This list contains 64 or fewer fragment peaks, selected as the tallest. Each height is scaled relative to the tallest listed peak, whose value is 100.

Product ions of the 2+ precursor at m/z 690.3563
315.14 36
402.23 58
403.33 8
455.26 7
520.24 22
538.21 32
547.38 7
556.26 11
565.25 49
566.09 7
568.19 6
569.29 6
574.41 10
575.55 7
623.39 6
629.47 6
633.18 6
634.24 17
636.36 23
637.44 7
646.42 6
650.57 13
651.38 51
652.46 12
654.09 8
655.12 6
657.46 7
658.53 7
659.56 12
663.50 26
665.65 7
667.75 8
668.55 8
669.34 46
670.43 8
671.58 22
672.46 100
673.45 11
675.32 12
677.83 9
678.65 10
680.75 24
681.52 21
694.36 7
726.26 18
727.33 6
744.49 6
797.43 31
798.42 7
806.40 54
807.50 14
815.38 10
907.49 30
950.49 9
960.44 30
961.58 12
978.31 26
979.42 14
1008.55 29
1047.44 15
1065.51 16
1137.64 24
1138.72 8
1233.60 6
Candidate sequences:
1. ELETTLGAYSPAK, confident
Elemental formula: C61H98N14O22; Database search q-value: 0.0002; Protein match: Transcriptional regulator GfcR (gfcR, Q8NKQ2); Residues: 112-124; Protein's organism: Haloferax volcanii; Precursor neutral mass: 1378.698 Da; Order not shown by the fragments: E1-L2, L6-G7, P11-K13
Matched peaks:
315.14	y3
402.23	y4
403.33	y4 13C
455.26	b4-18
547.38	y5-18
556.26	b5-18
565.25	y5
566.09	y5 13C
574.41	b5
636.36	y6
637.44	y6 13C
669.34	b6-18
670.43	b6-18 13C
675.32	y7-18
744.49	b7
797.43	b8-18
806.40	y8
807.50	y8 13C
815.38	b8
907.49	y9
950.49	a9
960.44	b9-18
961.58	b9-18 13C
1008.55	y10
1047.44	b10-18
1065.51	b10
1137.64	y11
1138.72	y11 13C

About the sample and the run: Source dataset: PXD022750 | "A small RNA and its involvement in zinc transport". Source species: Haloferax volcanii. Recorded for this sample: strain: H66; genotype: wild type; material: cells; extract: cytosolic fraction; medium: Hv-Ca medium with uracil; time: exponential phase (OD650 0.6-0.74). The peptides result from digestion with trypsin. The instrument in this experiment was LTQ Orbitrap Velos; ions were fragmented by CID. Low-resolution MS/MS; allow 0.5 m/z on fragment masses.